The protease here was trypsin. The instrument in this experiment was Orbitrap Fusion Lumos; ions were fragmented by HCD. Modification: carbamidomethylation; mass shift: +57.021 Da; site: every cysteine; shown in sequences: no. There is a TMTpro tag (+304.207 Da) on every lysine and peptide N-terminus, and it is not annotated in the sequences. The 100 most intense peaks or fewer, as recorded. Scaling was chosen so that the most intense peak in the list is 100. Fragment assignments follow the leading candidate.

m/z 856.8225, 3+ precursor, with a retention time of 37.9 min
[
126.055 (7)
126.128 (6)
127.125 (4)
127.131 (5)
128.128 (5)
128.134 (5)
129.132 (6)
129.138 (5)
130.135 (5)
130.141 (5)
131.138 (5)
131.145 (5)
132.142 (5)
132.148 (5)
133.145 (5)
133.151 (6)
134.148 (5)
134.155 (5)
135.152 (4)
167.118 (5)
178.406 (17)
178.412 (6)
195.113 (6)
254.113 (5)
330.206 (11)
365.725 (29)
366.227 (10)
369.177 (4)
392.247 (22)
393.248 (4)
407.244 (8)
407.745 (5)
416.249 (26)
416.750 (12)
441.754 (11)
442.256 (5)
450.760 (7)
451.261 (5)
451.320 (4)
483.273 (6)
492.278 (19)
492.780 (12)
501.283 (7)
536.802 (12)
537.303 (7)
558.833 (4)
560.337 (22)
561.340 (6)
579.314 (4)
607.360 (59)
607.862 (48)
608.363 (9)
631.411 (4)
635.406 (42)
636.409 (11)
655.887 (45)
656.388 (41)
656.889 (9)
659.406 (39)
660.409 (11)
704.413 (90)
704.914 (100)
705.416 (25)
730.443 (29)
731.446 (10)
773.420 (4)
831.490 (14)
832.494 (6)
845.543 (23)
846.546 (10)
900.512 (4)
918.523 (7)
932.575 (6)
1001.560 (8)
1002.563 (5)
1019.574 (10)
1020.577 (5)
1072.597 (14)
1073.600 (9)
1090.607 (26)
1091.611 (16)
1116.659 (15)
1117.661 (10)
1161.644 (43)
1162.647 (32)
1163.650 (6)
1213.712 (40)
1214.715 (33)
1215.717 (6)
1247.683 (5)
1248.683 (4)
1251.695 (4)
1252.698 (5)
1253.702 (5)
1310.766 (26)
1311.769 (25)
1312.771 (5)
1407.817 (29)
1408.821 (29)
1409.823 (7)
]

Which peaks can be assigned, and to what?
451.320 [y1+ +K] | 635.406 [y3+ +PS] | 845.543 [y5+ +PL] | 932.575 [y6+ +S] | 1116.659 [y8+ +PS] | 558.833 [y8++] | 1213.712 [y9+ +P] | 607.360 [y9++] | 1310.766 [y10+ +P] | 655.887 [y10++] | 1407.817 [y11+ +P] | 704.413 [y11++] | 392.247 [b1+ +S] | 560.337 [b3+ +PA] | 659.406 [b4+ +V] | 730.443 [b5+ +A] | 831.490 [b6+ +T] | 918.523 [b7+ +S] | 1019.574 [b8+ +T] | 1090.607 [b9+ +A] | 1161.644 [b10+ +A] | 900.512 [b7-H2O+] | 1001.560 [b8-H2O+] | 1072.597 [b9-H2O+] | 631.411 [a4+] | 167.118 [int. PP-CO] | 195.113 [int. PP] | 369.177 [int. PPSS] | 579.314 [int. PPSSPL] | 126.128 [tag reporter] | 127.125 [tag reporter] | 127.131 [tag reporter] | 128.128 [tag reporter] | 128.134 [tag reporter] | 129.132 [tag reporter] | 129.138 [tag reporter] | 130.135 [tag reporter] | 130.141 [tag reporter] | 131.138 [tag reporter] | 131.145 [tag reporter] | 132.142 [tag reporter] | 132.148 [tag reporter] | 133.145 [tag reporter] | 133.151 [tag reporter] | 134.148 [tag reporter] | 134.155 [tag reporter] | 135.152 [tag reporter] | 393.248 [b1+ isotope] | 561.340 [b3+ isotope] | 607.862 [y9++ isotope] | 608.363 [y9++ 2nd isotope] | 636.409 [y3+ isotope] | 656.388 [y10++ isotope] | 656.889 [y10++ 2nd isotope] | 660.409 [b4+ isotope] | 704.914 [y11++ isotope] | 705.416 [y11++ 2nd isotope] | 731.446 [b5+ isotope] | 832.494 [b6+ isotope] | 846.546 [y5+ isotope] | 1002.563 [b8-H2O+ isotope] | 1020.577 [b8+ isotope] | 1073.600 [b9-H2O+ isotope] | 1091.611 [b9+ isotope] | 1117.661 [y8+ isotope] | 1162.647 [b10+ isotope] | 1163.650 [b10+ 2nd isotope] | 1214.715 [y9+ isotope] | 1215.717 [y9+ 2nd isotope] | 1311.769 [y10+ isotope] | 1312.771 [y10+ 2nd isotope] | 1408.821 [y11+ isotope] | 1409.823 [y11+ 2nd isotope]

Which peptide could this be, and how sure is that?
SPAVATSTAAPPPPSSPLPSK - 0.99

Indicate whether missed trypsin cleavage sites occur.
None present.